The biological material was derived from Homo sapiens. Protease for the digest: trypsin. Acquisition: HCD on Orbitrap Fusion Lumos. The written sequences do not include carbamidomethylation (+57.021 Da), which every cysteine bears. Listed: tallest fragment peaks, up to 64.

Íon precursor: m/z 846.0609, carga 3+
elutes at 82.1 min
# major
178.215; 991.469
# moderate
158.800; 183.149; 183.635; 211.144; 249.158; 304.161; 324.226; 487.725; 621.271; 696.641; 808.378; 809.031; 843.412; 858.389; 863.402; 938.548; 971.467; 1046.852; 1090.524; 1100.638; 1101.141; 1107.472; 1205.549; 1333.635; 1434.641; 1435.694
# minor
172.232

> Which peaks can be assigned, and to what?
y(7)	991.469
y(5)	621.271
y(6)	863.402
y(2)	304.161
b(8)	971.467
y(9)	1205.549
b(7)	843.412
b(2)	211.144
y(8)	1090.524
y(11)	1434.641
y(10)	1333.635
b(3)	324.226
y(7)-17^2	487.725
a(2)	183.149

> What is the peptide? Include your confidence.
LPLMECVQMTQDVQK(gg)AMDER
Estimated probability: 99%

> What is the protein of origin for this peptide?
ATP-dependent 6-phosphofructokinase, platelet type (PFKP, Q01813), residues 355 to 374.

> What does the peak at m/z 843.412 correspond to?
m/z 843.412 is assigned as b(7), that is, the first 7 residues (LPLMECV), charge 1+.

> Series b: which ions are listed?
b2, b3, b7 and b8.

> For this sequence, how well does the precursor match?
Calculated m/z: 846.0603; error: +0.7 ppm.